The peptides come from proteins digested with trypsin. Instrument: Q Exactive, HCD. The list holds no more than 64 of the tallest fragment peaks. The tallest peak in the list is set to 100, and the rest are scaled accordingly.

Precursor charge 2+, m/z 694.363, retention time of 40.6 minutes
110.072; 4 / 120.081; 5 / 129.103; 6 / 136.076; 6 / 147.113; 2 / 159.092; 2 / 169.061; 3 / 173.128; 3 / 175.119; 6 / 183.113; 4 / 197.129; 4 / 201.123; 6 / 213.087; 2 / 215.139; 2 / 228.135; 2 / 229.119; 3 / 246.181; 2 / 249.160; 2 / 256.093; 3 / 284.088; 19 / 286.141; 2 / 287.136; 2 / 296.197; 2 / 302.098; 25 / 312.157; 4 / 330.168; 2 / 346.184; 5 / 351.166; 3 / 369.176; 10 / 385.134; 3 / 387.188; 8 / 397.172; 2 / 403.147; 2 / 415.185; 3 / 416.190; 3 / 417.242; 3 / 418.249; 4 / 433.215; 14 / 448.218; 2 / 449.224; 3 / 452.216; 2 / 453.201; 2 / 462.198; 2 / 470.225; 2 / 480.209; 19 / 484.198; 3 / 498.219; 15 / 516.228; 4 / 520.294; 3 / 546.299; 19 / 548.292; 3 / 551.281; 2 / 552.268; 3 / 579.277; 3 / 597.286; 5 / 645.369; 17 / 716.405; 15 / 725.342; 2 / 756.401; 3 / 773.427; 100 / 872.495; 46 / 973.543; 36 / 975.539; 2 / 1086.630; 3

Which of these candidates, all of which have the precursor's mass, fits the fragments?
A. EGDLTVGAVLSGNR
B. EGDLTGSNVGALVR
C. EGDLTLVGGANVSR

EGDLTVGAVLSGNR, listed as A.

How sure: secure
Ion assignments: 169.06 [b2-H2O]; 173.13 [int(TV-CO)]; 175.12 [y1]; 183.11 [int(TV-H2O)]; 197.13 [int(LT-H2O)]; 201.12 [int(TV)]; 215.14 [int(LT)]; 228.14 [int(VGA)]; 229.12 [int(DL)]; 284.09 [b3-H2O]; 286.14 [int(GDL)]; 302.10 [b3]; 312.16 [int(DLT-H2O)]; 330.17 [int(DLT)]; 346.18 [y3]; 387.19 [a4]; 397.17 [b4-H2O]; 415.19 [b4]; 416.19 [y4-NH3]; 433.22 [y4]; 498.22 [b5-H2O]; 516.23 [b5]; 546.30 [y5]; 597.29 [b6-H2O]; 645.37 [y6]; 716.41 [y7]; 725.34 [b8-H2O]; 756.40 [y8-NH3]; 773.43 [y8]; 872.50 [y9]; 973.54 [y10]; 1086.63 [y11]